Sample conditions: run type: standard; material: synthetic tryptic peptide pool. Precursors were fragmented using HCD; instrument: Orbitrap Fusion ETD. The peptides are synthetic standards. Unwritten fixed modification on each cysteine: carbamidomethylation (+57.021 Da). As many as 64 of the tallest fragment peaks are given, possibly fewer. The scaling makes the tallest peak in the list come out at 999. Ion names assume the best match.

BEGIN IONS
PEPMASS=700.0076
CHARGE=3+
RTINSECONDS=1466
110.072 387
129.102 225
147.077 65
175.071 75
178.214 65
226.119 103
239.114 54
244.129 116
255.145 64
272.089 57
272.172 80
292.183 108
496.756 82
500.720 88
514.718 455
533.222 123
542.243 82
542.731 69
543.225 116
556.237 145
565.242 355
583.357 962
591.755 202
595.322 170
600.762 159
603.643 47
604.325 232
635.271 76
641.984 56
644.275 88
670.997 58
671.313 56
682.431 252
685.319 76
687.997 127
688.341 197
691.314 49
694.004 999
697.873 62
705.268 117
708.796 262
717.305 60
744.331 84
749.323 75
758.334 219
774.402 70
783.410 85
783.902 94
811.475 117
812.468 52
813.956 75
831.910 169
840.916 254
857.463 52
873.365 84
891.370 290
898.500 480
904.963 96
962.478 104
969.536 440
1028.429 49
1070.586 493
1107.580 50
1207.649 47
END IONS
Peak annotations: 272.172 y2 +PR; 583.357 y5 +PLT; 292.183 y5++; 682.431 y6 +V; 811.475 y7 +E; 898.500 y8 +S; 969.536 y9 +A; 1070.586 y10 +T; 1207.649 y11 +H; 604.325 y11++; 783.410 y15++; 840.916 y16++ +D; 904.963 y17++ +K; 603.643 y17+++; 641.984 y18+++ +D; 670.997 y19+++ +S; 175.071 b2 +SS; 533.222 b5 +DKD; 705.268 b7 +GD; 891.370 b9 +SV; 1028.429 b10 +H; 514.718 b10++; 565.242 b11++ +T; 600.762 b12++ +A; 644.275 b13++ +S; 708.796 b14++ +E; 758.334 b15++ +V; 255.145 y2-NH3; 595.322 y11-H2O++; 774.402 y15-H2O++; 831.910 y16-H2O++; 272.089 b3-H2O; 873.365 b9-H2O; 556.237 b11-H2O++; 591.755 b12-H2O++; 635.271 b13-H2O++; 749.323 b15-H2O++; 147.077 a2; 694.004 precursor-H2O+++; 239.114 HT internal; 244.129 DK internal; 110.072 immonium H; 783.902 y15++ M+1; 812.468 y7 M+1
Sequence: SSDKDGDSVHTASEVPLTPR
Posterior probability: 0.99
Error: +1.7 ppm
Explained intensity: 83%
Residues the ladder does not order: G6-D7, S8-V9, P16-T18, P19-R20